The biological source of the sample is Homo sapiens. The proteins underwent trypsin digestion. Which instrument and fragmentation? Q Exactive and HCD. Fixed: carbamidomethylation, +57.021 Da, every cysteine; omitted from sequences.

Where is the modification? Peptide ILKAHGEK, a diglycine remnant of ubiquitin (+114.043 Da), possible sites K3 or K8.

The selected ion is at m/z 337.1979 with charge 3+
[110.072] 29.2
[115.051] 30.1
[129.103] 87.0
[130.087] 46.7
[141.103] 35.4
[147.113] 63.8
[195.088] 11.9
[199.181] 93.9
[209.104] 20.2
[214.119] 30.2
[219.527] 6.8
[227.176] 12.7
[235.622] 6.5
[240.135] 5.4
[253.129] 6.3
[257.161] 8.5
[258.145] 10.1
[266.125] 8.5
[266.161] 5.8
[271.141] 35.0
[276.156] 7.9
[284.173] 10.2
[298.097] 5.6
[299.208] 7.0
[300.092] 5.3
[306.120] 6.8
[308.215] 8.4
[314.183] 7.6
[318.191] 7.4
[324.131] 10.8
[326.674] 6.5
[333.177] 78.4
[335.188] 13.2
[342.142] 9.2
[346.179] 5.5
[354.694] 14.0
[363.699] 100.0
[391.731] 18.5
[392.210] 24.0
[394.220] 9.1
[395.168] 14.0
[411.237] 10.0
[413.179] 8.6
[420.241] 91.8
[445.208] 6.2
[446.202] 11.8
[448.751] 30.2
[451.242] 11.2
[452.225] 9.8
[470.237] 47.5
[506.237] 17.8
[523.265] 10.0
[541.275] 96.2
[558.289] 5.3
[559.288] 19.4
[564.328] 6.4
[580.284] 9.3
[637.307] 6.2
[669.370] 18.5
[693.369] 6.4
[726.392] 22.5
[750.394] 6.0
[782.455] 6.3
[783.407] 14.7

A fit to y1 at 147.113, y3 at 333.177 and y5 at 541.275 is obtained with K3 and not with K8. The modified residue is K3: ILK[GG]AHGEK.

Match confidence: confident, 99%
What each peak is:
110.072 imm. H
129.103 y1-18
130.087 y1-17
147.113 y1
195.088 internal HG
199.181 a2
209.104 internal AH
227.176 b2
235.622 y4^2+
258.145 y2-18
266.125 internal AHG
271.141 y5^2+
276.156 y2
306.120 internal HGE-18
314.183 internal K[GG]A
324.131 internal HGE
333.177 y3
392.210 y6^2+
395.168 internal AHGE
448.751 y7^2+
451.242 internal K[GG]AH
452.225 y4-18
470.237 y4
523.265 y5-18
541.275 y5
564.328 internal LK[GG]AH
783.407 y6